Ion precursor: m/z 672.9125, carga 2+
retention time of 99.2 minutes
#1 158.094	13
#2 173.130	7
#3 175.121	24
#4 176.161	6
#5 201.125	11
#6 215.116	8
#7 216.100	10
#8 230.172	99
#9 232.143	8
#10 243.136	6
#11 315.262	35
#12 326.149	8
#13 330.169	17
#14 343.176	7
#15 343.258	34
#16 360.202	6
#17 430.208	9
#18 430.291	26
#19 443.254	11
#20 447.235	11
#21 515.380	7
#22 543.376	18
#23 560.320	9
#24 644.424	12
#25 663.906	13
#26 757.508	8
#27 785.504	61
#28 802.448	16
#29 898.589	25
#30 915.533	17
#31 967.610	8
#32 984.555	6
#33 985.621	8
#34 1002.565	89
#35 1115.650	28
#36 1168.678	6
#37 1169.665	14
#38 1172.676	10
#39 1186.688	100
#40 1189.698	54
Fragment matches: {"y1": 175.12, "y2": 232.14, "y3": 360.20, "y4": 447.24, "y5": 560.32, "y7": 802.45, "y8": 915.53, "y9": 1002.57, "b1": 343.26, "b2": 430.29, "b3": 543.38, "b5": 785.50, "b6": 898.59, "b7": 985.62, "y1-NH3": 158.09, "y2-NH3": 215.12, "y3-NH3": 343.18, "y4-NH3": 430.21, "y9-H2O": 984.56, "b7-H2O": 967.61, "a1": 315.26, "a3": 515.38, "a5": 757.51, "parent-H2O^2+": 663.91, "int SL-CO": 173.13, "int SL": 201.13, "int SQ": 216.10, "int LE": 243.14, "int SLE": 330.17, "int SLEL": 443.25, "whole tag": 230.17}
Peptide: [TMT6plex]-ISLELLSQGR
Confidence: uncertain, 50%
Alternatives: [TMT6plex]-ISLEILSQGR (uncertain, 50%)
Leucine and isoleucine cannot be told apart here.

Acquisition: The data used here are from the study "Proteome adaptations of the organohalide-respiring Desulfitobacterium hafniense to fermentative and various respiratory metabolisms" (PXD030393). Material from Desulfitobacterium hafniense DCB-2 was analysed. The sample: strain: DCB-2; material: cells; extract: OFF-Gel peptide fraction; fraction: 06. The peptides result from digestion with trypsin. The instrument in this experiment was Orbitrap Fusion Lumos; ions were fragmented by HCD.